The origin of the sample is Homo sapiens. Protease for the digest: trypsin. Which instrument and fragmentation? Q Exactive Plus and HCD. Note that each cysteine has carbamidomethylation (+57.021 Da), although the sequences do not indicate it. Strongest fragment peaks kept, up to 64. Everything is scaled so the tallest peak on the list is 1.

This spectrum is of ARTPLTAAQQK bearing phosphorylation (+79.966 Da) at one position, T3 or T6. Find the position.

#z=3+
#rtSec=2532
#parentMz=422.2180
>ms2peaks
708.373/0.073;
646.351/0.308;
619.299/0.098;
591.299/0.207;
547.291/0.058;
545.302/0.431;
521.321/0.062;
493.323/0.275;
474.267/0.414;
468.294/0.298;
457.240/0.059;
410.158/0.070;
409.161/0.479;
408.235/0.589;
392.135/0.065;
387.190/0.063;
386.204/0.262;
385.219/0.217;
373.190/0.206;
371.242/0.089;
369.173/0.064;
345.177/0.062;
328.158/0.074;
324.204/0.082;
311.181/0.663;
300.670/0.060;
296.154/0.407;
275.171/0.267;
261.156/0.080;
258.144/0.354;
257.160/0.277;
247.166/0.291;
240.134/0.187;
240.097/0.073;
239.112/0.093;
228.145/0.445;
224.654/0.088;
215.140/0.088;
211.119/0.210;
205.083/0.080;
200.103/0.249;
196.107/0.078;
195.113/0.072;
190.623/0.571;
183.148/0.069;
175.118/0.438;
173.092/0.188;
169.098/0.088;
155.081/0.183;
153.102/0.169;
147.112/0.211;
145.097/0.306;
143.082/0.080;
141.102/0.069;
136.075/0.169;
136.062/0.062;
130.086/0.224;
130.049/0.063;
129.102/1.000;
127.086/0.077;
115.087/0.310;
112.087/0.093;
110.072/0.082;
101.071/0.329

Take b3 at 409.161, b5 at 619.299 and y6 at 646.351: this evidence fits T3 and not T6. ART[+79.9663]PLTAAQQK, modified at T3.

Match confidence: 0.99
Peak assignments: 147.112 [y1]; 275.171 [y2]; 474.267 [y4]; 545.302 [y5]; 646.351 [y6]; 228.145 [b2]; 409.161 [b3]; 205.083 [b3(2+)]; 619.299 [b5]; 129.102 [y1-18]; 130.086 [y1-17]; 257.160 [y2-18]; 258.144 [y2-17]; 385.219 [y3-18]; 386.204 [y3-17]; 457.240 [y4-17]; 211.119 [b2-17]; 311.181 [b3-98]; 392.135 [b3-17]; 408.235 [b4-98]; 521.321 [b5-98]; 387.190 [b7-18(2+)]; 591.299 [a5]; 101.071 [Imm-Q]; 112.087 [Imm-R-17]